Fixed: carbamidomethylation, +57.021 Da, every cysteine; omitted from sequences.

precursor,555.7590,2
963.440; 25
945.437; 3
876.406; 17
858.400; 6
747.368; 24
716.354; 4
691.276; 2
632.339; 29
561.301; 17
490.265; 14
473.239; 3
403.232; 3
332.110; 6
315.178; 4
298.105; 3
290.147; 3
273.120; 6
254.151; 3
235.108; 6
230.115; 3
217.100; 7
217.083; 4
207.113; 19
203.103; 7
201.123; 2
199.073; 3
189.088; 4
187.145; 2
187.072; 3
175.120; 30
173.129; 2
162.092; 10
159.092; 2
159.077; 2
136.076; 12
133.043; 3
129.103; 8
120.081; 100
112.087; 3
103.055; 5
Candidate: FSEDAASLDR - 99%
Chemical formula: C46H71N13O19; Explained intensity: 84%; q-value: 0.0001; Observed mass: 1109.503 Da; Order not fixed by the main ion series: none
What each peak is:
963.440; 25 y9
945.437; 3 y9-H2O
876.406; 17 y8
858.400; 6 y8-H2O
747.368; 24 y7
716.354; 4 unassigned
691.276; 2 unassigned
632.339; 29 y6
561.301; 17 y5
490.265; 14 y4
473.239; 3 y4-NH3
403.232; 3 y3
332.110; 6 SED internal
315.178; 4 unassigned
298.105; 3 unassigned
290.147; 3 y2
273.120; 6 y2-NH3
254.151; 3 unassigned
235.108; 6 b2
230.115; 3 AAS internal
217.100; 7 b2-H2O
217.083; 4 SE internal
207.113; 19 a2
203.103; 7 unassigned
201.123; 2 SL internal
199.073; 3 SE-H2O internal
189.088; 4 SE-CO internal
187.145; 2 unassigned
187.072; 3 DA internal
175.120; 30 y1
173.129; 2 SL-CO internal
162.092; 10 unassigned
159.092; 2 unassigned
159.077; 2 AS internal
136.076; 12 unassigned
133.043; 3 unassigned
129.103; 8 unassigned
120.081; 100 imm F
112.087; 3 imm R-NH3
103.055; 5 unassigned

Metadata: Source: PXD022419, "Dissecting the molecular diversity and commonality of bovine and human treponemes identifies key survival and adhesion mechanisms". Recorded for this sample: organism: Treponema sp. T19; material: cell pellet. Proteolysis: trypsin. Instrument of acquisition: Q Exactive.